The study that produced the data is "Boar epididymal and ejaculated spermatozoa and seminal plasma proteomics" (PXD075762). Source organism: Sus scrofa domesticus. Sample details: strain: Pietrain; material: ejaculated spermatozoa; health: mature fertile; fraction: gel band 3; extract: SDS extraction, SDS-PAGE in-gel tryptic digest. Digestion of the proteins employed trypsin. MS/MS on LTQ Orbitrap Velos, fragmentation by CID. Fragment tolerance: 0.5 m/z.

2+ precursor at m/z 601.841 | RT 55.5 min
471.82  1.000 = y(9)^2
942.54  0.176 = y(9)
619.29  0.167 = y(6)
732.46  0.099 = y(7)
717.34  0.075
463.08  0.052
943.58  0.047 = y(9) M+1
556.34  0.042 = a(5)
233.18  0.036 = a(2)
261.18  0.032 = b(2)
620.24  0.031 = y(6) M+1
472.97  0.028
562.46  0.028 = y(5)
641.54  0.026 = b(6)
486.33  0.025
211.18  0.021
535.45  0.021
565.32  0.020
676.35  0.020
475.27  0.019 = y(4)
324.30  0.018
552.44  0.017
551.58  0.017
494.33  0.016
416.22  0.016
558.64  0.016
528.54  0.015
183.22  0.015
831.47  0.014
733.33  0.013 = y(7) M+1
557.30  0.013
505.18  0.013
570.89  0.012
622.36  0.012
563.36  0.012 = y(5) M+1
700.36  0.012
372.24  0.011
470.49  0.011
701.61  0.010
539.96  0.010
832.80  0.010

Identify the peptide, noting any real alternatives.
FLPLIGSEAQK
Chance of being right: 99%
Other candidates: none found

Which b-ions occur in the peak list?
b2 and b6.